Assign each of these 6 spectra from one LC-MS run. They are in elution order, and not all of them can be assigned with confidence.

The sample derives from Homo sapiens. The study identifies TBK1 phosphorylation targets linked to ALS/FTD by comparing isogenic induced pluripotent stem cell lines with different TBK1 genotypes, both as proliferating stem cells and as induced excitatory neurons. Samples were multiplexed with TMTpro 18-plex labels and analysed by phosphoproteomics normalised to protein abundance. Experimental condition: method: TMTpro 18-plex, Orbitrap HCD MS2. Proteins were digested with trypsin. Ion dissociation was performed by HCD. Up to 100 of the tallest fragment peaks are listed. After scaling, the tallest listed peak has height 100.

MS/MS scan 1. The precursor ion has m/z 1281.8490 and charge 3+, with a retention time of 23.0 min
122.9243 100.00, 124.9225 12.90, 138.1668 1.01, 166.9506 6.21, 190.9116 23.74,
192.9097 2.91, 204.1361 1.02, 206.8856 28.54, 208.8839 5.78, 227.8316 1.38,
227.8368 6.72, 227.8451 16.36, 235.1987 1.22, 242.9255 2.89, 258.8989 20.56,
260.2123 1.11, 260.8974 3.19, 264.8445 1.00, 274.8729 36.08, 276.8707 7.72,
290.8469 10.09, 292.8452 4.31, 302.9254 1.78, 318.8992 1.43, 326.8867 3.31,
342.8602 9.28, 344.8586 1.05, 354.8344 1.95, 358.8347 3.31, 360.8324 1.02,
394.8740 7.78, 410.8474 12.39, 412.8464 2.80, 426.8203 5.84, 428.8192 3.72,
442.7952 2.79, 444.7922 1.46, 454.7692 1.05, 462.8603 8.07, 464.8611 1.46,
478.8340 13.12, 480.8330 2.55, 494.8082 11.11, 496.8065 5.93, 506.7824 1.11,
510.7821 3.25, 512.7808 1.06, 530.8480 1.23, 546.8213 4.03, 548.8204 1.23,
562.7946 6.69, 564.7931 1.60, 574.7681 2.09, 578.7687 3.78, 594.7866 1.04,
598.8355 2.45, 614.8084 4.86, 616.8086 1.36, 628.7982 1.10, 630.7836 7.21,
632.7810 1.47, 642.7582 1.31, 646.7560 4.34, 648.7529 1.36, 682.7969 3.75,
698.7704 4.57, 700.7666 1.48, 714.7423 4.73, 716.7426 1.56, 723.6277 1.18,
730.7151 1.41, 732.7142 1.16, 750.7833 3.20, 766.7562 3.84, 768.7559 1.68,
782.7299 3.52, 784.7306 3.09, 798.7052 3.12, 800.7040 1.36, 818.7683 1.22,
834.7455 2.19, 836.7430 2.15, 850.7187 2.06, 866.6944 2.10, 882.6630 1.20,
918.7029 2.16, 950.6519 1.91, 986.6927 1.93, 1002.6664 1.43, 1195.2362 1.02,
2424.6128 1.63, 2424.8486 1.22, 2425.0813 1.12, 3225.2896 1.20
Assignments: no ion series assigned
Assignment: no reliable match

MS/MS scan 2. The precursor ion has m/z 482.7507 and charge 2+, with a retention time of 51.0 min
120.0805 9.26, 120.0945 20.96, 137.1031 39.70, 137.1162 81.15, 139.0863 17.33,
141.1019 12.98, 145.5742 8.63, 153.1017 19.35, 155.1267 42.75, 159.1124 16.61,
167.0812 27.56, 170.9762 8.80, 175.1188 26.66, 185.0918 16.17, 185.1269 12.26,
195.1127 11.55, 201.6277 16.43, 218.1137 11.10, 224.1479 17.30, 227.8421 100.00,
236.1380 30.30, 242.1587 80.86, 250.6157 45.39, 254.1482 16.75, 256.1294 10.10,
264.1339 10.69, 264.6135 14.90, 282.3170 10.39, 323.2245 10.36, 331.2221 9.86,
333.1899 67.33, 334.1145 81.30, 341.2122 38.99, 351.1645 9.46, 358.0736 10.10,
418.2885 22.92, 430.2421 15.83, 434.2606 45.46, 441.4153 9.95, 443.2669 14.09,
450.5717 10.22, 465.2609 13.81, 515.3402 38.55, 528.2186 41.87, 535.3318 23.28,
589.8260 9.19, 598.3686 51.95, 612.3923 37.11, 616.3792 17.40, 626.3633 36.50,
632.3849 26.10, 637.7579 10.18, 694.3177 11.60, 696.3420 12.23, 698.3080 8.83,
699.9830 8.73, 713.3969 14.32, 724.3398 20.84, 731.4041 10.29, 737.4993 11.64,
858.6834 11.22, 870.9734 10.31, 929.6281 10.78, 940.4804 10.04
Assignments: no ion series assigned
Assignment: not identified

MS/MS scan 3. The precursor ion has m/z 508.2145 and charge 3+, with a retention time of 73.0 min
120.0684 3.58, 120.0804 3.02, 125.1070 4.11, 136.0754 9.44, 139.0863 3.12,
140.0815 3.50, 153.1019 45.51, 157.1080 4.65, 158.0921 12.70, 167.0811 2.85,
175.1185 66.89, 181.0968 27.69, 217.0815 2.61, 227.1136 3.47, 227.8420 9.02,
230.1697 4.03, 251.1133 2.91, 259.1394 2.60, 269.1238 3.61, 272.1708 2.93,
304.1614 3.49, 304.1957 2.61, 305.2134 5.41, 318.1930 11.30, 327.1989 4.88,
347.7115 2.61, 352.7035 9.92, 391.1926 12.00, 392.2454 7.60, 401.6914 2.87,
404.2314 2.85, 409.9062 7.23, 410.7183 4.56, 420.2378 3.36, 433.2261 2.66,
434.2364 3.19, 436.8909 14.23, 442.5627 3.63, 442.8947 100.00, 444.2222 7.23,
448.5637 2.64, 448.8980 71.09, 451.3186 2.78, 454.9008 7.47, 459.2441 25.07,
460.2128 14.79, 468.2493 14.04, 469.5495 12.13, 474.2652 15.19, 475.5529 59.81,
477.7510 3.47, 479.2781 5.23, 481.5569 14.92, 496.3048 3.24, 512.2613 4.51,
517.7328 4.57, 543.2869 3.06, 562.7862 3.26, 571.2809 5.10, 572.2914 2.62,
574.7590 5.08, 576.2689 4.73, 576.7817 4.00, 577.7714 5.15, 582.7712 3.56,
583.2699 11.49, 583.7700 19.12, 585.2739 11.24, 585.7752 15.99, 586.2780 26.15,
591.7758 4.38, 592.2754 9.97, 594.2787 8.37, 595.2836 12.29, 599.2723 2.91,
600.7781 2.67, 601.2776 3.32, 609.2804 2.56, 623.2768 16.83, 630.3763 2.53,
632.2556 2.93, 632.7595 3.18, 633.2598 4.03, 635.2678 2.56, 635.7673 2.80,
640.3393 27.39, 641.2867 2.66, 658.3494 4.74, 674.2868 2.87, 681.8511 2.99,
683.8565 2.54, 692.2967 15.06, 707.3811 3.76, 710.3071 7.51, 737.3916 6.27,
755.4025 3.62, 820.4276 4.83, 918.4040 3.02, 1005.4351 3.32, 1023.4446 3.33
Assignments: 175.1185 = y1+ +R; 304.1614 = y2+ +E; 391.1926 = y3+ +S; 392.2454 = b1+ +[TMTpro]-S; 479.2781 = b2+ +S; 318.1930 = b3++ +R; 401.6914 = b4++ +S[Phospho]; 157.1080 = y1-H2O+; 158.0921 = y1-NH3+; 460.2128 = y4-H3PO4+; 623.2768 = y5-H3PO4+; 352.7035 = b4-H3PO4++; 434.2364 = b5-H3PO4++; 517.7328 = b6-H3PO4++; 475.5529 = parent-H3PO4+++; 136.0754 = imm(Y); 305.2134 = whole tag
Assignment: [TMTpro]-SSRS[Phospho]YS[Phospho]SER 0.65; [TMTpro]-SS[Phospho]RSYS[Phospho]SER 0.05

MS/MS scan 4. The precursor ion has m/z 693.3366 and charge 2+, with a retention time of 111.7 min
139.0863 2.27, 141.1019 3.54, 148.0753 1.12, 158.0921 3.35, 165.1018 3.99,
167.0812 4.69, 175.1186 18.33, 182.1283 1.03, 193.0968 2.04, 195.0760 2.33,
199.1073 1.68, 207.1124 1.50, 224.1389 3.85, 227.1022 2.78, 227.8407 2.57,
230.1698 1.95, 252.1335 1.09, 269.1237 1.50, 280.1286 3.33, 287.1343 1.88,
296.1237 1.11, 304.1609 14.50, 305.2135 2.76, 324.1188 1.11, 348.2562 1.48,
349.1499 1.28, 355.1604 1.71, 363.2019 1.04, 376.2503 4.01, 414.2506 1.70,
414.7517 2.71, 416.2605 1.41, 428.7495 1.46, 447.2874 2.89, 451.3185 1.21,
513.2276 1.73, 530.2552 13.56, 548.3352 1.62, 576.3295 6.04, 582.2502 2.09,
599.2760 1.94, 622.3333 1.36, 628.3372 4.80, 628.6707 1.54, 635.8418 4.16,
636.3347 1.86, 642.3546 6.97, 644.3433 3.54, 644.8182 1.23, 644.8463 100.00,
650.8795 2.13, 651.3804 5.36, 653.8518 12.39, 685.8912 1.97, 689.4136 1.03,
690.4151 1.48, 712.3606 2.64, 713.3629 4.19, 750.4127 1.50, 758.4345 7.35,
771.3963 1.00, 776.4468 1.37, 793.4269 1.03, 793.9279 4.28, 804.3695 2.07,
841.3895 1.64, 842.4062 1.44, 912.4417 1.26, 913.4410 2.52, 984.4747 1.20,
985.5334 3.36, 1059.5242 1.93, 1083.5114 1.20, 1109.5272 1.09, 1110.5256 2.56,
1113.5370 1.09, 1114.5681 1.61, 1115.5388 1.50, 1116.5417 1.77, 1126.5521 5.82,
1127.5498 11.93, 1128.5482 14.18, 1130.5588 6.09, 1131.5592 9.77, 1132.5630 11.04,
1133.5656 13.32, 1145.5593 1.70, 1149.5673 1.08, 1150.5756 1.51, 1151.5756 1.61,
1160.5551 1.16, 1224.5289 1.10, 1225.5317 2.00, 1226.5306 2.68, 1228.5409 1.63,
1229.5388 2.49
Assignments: 175.1186 = y1+ +R; 304.1609 = y2+ +E; 530.2552 = y4+ +PE; 376.2503 = b1+ +[TMTpro]-A; 447.2874 = b2+ +A; 576.3295 = b3+ +E; 689.4136 = b4+ +L; 158.0921 = y1-NH3+; 287.1343 = y2-NH3+; 513.2276 = y4-NH3+; 599.2760 = y5-H3PO4+; 712.3606 = y6-H3PO4+; 912.4417 = y8-H3PO4+; 758.4345 = b5-H3PO4+; 348.2562 = a1+; 548.3352 = a3+; 644.3433 = parent-H3PO4++; 305.2135 = whole tag
Assignment: [TMTpro]-AAELS[Phospho]PEER 0.90

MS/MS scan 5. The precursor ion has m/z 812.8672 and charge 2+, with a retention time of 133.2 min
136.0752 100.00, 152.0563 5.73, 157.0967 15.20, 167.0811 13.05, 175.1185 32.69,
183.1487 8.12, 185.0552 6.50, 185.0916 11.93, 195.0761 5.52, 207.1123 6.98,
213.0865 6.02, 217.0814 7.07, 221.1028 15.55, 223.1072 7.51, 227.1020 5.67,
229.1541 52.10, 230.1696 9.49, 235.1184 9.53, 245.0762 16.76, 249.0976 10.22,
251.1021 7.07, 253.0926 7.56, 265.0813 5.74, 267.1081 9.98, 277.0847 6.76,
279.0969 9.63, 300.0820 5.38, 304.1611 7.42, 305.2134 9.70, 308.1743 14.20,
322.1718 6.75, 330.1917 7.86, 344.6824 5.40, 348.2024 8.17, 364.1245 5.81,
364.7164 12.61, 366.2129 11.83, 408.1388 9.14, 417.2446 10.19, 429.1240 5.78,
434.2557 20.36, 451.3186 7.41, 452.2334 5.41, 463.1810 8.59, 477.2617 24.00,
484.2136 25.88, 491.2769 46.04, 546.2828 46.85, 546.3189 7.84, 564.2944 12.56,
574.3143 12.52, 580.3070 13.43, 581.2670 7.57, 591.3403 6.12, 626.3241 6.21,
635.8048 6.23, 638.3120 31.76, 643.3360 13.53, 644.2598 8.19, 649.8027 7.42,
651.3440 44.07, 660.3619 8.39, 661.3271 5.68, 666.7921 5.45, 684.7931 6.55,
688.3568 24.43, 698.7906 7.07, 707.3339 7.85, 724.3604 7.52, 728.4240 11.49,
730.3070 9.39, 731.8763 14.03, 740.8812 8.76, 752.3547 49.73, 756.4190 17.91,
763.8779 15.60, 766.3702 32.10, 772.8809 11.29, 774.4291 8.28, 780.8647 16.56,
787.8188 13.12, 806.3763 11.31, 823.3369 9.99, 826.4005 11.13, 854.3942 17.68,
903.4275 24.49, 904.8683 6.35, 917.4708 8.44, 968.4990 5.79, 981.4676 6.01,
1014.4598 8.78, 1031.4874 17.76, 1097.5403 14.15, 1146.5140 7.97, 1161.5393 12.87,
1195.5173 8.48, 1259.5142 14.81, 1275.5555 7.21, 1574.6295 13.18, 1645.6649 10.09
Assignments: 229.1541 = y2+ +PL; 366.2129 = y3+ +H; 981.4676 = y8+; 477.2617 = b2+ +[TMTpro]-GD; 644.2598 = b3+ +S[Phospho]; 854.3942 = b5+ +PI; 1259.5142 = b8+ +M[Oxidation]EE; 698.7906 = b9++ +H; 348.2024 = y3-H2O+; 707.3339 = y6-CH4SO+; 917.4708 = y8-CH4SO+; 546.2828 = b3-H3PO4+; 643.3360 = b4-H3PO4+; 756.4190 = b5-H3PO4+; 1161.5393 = b8-H3PO4+; 1195.5173 = b8-CH4SO+; 649.8027 = b9-H3PO4++; 826.4005 = a5+; 763.8779 = parent-H3PO4++; 780.8647 = parent-CH4SO++; 305.2134 = whole tag
Assignment: [TMTpro]-GDS[Phospho]PIM[Oxidation]EEHPL 0.80

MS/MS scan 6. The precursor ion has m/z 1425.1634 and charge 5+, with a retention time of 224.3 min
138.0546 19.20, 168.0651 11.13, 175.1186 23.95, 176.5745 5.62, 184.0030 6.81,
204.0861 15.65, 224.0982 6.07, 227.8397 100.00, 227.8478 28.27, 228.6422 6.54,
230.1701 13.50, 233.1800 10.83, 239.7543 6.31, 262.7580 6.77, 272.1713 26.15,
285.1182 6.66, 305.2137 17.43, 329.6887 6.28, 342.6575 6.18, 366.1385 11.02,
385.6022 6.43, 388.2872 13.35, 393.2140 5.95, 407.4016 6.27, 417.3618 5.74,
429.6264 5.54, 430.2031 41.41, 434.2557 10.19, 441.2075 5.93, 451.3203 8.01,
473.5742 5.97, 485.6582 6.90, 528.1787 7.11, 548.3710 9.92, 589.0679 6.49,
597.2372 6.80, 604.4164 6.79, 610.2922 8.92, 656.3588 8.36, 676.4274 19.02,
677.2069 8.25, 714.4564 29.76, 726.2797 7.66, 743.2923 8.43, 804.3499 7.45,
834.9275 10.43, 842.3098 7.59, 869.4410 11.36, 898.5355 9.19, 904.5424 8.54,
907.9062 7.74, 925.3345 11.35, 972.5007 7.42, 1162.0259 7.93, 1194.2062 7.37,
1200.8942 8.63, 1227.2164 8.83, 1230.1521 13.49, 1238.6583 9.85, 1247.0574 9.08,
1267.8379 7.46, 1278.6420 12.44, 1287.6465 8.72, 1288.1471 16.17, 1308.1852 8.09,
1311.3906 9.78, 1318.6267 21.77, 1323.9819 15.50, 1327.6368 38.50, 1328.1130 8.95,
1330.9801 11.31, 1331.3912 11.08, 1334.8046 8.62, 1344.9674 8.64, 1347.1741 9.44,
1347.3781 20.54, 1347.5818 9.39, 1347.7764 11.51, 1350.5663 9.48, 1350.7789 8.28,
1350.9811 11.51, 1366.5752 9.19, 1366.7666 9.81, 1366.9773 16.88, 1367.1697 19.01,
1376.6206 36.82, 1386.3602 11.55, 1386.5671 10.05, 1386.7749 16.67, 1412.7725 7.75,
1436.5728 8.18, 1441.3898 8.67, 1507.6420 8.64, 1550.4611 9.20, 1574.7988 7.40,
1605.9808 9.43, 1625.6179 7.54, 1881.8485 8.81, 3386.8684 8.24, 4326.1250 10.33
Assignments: no ion series assigned
Assignment: unknown